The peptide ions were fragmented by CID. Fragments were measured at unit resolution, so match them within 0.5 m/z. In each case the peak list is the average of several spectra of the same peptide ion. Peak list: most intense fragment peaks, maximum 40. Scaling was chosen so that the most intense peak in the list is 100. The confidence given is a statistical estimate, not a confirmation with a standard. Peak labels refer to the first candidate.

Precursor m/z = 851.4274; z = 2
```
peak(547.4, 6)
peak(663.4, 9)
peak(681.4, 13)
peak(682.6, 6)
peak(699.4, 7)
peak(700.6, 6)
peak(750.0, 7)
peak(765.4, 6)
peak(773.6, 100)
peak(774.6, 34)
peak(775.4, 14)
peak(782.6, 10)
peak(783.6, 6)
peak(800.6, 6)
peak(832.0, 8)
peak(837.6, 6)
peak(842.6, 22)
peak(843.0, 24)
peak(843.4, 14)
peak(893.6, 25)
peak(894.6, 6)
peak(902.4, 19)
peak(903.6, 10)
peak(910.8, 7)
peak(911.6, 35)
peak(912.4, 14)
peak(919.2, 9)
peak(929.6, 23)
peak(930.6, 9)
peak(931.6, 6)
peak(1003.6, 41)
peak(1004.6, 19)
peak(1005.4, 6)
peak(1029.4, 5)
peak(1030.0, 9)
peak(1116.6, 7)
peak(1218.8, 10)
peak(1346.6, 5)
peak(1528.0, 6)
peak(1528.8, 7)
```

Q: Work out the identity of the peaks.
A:
y(4) 547.4
y(6) +PE 773.6
y(7) +E 902.4
y(8) +T 1003.6
y(9) +L 1116.6
y(11) +ET 1346.6
b(7) 699.4
b(8) +T 800.6
b(9) +E 929.6
b(14) 1528.0
b(7)-H2O 681.4
b(8)-H2O 782.6
b(9)-H2O 911.6
p-H2O++ 842.6
b(7)-H2O 13C 682.6
y(6) 13C 774.6
y(7) 13C 903.6
b(9)-H2O 13C 912.4
b(9) 13C 930.6
y(8) 13C 1004.6

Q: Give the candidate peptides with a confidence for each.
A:
  GGLQETLTEPEC[Carbamidomethyl]VLR: firm, 99%

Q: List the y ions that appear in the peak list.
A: y4, y6, y7, y8, y9 and y11.

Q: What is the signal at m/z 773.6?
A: m/z 773.6 is due to y(6), that is, the last 6 residues (PECVLR), charge 1+.

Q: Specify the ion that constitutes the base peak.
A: The peak at m/z 773.6 is y(6): the last 6 residues (PECVLR), charge 1+.

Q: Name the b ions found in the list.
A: b7, b8, b9 and b14.